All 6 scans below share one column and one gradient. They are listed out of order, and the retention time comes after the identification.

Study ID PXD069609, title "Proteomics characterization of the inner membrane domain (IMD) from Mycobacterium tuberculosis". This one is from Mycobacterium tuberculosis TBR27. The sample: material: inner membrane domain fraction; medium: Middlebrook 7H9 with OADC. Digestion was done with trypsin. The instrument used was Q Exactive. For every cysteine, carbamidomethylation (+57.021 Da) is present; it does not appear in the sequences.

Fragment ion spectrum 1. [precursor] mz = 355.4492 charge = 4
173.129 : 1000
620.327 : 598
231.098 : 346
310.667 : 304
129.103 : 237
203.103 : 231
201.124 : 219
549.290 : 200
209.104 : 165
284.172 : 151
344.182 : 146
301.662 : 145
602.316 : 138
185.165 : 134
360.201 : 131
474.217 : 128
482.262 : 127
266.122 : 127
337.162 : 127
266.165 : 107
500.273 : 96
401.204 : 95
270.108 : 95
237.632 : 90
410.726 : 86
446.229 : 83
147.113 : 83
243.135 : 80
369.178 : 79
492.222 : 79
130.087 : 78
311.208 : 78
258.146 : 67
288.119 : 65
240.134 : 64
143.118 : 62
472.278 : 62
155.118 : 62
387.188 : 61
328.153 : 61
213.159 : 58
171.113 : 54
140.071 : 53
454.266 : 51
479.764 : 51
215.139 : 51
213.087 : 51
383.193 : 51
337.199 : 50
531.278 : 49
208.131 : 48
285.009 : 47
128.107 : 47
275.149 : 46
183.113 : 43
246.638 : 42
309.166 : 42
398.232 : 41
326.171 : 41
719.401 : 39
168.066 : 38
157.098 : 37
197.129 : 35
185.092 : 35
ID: TELVGVTVAGHAHK, 0.99
Matched peaks: y1-H2O (129.103), y1-NH3 (130.087), y1 (147.113), a2 (203.103), b2-H2O (213.087), b2 (231.098), internal GVT-H2O (240.134), y4²⁺ (246.638), internal GVT (258.146), internal AGH (266.122), y2-H2O (266.165), y5²⁺ (275.149), y2 (284.172), y6²⁺ (310.667), internal AGHA (337.162), y3-H2O (337.199), b3 (344.182), y7²⁺ (360.201), y8²⁺ (410.726), a5 (472.278), y10-H2O²⁺ (479.764), b5-H2O (482.262), b5 (500.273), y5 (549.290), y6 (620.327), y7 (719.401)
RT: 33.3 min

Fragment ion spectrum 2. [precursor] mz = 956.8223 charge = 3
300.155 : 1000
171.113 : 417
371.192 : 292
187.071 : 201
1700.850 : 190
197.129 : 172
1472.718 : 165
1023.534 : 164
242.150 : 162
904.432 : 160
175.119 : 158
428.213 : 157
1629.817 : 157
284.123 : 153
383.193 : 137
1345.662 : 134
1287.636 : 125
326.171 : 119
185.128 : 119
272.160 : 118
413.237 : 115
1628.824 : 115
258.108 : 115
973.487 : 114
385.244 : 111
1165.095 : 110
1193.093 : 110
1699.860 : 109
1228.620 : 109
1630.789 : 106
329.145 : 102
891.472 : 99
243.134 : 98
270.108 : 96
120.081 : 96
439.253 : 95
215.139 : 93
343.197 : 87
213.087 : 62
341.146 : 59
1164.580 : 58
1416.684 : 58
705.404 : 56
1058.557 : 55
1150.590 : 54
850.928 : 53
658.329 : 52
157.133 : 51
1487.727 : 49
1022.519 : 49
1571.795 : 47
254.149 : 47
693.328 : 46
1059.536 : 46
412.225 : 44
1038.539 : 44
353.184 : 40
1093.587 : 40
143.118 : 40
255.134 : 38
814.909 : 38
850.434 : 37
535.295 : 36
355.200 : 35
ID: LGEIAGPDAVFVAGVGQHQMWAAQFIR, 0.99
Matched peaks: imm. F (120.081), a2 (143.118), internal IA-CO (157.133), b2 (171.113), y1 (175.119), internal IA (185.128), internal GE (187.071), internal PD (213.087), internal EI-CO (215.139), internal IAG (242.150), internal EI (243.134), internal GPD (270.108), a3 (272.160), internal PDA (284.123), b3 (300.155), internal AGPD (341.146), internal GEIA (371.192), internal PDAV (383.193), a4 (385.244), b4 (413.237), y6 (705.404), y14²⁺ (814.909), y15²⁺ (850.434), b18-H2O²⁺ (850.928), y7 (891.472), y17²⁺ (973.487), y8 (1022.519), y19²⁺ (1058.557), y9 (1150.590), y21²⁺ (1164.580), y21²⁺+i (1165.095), y22²⁺ (1193.093), y23²⁺ (1228.620), y10 (1287.636), y12 (1472.718), y13 (1571.795), y14 (1628.824), y14+i (1629.817), y15 (1699.860), b18-H2O (1700.850)
RT: 79.8 min

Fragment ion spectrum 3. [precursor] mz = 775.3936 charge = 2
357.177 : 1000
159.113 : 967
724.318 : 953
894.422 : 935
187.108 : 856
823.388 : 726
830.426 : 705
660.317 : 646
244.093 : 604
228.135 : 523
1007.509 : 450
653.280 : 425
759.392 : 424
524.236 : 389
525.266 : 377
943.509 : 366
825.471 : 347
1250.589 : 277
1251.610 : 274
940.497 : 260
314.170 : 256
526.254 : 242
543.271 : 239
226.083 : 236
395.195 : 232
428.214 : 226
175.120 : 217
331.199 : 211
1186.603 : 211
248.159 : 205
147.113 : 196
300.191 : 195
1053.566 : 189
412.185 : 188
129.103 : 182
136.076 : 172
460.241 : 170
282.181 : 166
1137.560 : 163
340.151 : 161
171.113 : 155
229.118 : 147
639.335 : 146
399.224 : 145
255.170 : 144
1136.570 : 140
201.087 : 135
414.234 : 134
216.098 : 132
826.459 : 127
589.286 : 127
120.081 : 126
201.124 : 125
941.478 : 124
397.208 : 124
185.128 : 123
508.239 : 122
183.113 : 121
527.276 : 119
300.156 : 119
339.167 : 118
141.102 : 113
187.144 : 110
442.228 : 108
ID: SVINELAVAEEM[Oxidation]TK, 0.99
Matched peaks: y1-H2O (129.103), y1 (147.113), a2 (159.113), internal AV (171.113), internal LA (185.128), b2 (187.108), internal AE (201.087), internal NE-CO (216.098), internal NE-H2O (226.083), internal IN (228.135), internal NE (244.093), y2 (248.159), b3-H2O (282.181), internal VAE (300.156), b3 (300.191), internal ELA (314.170), y3-CH4SO (331.199), internal INE-H2O (339.167), internal INE (357.177), y3 (395.195), b4-NH3 (397.208), b4 (414.234), internal NELA (428.214), y4-CH4SO (460.241), y4 (524.236), b5-H2O (525.266), b5-NH3 (526.254), b5 (543.271), y5-CH4SO (589.286), b6-NH3 (639.335), y5 (653.280), y6-CH4SO (660.317), y6 (724.318), y7-CH4SO (759.392), y7 (823.388), b8 (826.459), y8-CH4SO (830.426), y8 (894.422), y9-CH4SO (943.509), y9 (1007.509), y11-CH4SO (1186.603), y11 (1250.589), y11+i (1251.610)
RT: 56.5 min

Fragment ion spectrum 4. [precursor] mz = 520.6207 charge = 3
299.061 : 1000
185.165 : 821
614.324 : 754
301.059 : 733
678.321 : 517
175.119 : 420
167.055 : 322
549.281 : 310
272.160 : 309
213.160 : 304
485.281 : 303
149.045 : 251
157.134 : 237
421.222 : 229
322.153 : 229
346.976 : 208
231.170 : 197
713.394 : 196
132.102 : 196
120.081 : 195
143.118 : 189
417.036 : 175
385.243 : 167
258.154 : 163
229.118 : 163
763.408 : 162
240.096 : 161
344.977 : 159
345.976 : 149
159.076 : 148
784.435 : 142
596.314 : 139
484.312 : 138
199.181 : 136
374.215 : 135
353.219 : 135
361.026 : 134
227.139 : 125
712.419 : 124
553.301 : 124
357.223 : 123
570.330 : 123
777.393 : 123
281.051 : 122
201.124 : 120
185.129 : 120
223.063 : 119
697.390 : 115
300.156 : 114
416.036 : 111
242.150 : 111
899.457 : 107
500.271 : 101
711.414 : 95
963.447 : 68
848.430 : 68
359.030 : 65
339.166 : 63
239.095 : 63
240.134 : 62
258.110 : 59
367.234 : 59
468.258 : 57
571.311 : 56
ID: LVSALLDAVEQVM[Oxidation]R, 0.99
Matched peaks: y1 (175.119), a2 (185.165), b2 (213.160), y2-CH4SO (258.154), internal SAL (272.160), internal LDA (300.156), y2 (322.153), b4-H2O (353.219), y3-CH4SO (357.223), internal SALL (385.243), y3 (421.222), b5 (484.312), y4-CH4SO (485.281), y4 (549.281), y5-CH4SO (614.324), y5 (678.321), b7 (712.419), y6-CH4SO (713.394), y6 (777.393), y7-CH4SO (784.435), y7 (848.430), y8-CH4SO (899.457), y8 (963.447)
RT: 74.1 min

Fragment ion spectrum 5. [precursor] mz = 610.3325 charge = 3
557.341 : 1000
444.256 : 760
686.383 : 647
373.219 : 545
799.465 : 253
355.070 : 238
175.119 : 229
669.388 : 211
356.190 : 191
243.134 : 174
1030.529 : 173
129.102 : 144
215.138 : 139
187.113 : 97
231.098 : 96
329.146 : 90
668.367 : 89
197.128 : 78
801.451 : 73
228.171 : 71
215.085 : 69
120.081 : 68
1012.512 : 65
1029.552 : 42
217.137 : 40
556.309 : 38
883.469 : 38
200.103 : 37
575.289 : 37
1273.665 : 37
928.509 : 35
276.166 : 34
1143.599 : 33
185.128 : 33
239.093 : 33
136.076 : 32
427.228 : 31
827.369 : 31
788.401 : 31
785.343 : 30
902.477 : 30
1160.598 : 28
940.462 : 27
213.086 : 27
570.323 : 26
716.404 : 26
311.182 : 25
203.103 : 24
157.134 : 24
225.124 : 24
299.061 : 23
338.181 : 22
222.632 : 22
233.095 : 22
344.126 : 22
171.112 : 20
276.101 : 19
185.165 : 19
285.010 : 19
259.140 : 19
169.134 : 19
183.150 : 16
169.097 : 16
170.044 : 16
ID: VKAQEIMTELEIAPTR, 0.99
Matched peaks: internal IA-CO (157.134), internal AP (169.097), y1 (175.119), internal IA (185.128), y3²⁺ (187.113), internal AQ (200.103), internal TE-CO (203.103), internal TE-H2O (213.086), internal MT-H2O (215.085), internal EI-CO (215.138), y4²⁺ (222.632), internal EI-H2O (225.124), b2 (228.171), internal TE (231.098), internal MT (233.095), internal EI (243.134), y2-NH3 (259.140), y2 (276.166), internal AQE (329.146), y3-NH3 (356.190), y3 (373.219), y4-NH3 (427.228), y4 (444.256), b5 (556.309), y5 (557.341), y6-H2O (668.367), b6 (669.388), y6 (686.383), y7 (799.465), b8-H2O (883.469), y8 (928.509), b9-H2O (1012.512), y9 (1029.552), b9 (1030.529), b10 (1143.599), y10 (1160.598)
RT: 58.7 min

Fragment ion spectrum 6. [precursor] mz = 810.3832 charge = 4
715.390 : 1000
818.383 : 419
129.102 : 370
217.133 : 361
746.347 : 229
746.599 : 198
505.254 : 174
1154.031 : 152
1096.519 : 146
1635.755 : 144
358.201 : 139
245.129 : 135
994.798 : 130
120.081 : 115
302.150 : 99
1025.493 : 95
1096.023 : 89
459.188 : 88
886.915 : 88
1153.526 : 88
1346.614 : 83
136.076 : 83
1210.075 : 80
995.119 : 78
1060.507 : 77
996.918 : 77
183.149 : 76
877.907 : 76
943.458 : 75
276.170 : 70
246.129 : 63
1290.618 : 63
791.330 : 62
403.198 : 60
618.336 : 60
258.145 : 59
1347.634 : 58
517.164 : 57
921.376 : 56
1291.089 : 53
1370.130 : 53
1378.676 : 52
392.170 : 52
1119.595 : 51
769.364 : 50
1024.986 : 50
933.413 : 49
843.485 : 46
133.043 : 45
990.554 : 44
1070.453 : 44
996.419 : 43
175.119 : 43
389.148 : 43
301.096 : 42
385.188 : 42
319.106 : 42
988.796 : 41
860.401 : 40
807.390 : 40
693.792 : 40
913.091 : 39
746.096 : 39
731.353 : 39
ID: SGLPFGTCLDAAYLHPCGSDEFKPILCGR, 0.99
Matched peaks: imm. F (120.081), imm. C(cam) (133.043), imm. Y (136.076), y1 (175.119), internal PF-CO (217.133), internal PF (245.129), b3 (258.145), internal FK (276.170), internal GTC-H2O (301.096), internal PFG (302.150), internal GTC (319.106), y6²⁺ (358.201), internal CLD (389.148), y3 (392.170), internal PFGT (403.198), y4 (505.254), internal PCGSD (517.164), y5 (618.336), y6 (715.390), y26⁴⁺ (746.096), y20³⁺ (769.364), y14²⁺ (818.383), y7 (843.485), y22³⁺ (860.401), y15-H2O²⁺ (877.907), y15²⁺ (886.915), y24³⁺ (913.091), y16²⁺ (943.458), y8 (990.554), y17²⁺ (1024.986), y17²⁺+i (1025.493), y18²⁺ (1060.507), y19²⁺ (1096.023), y19²⁺+i (1096.519), y9 (1119.595), y20²⁺ (1153.526), y20²⁺+i (1154.031), y21²⁺ (1210.075), y12 (1378.676), y14 (1635.755)
RT: 71.4 min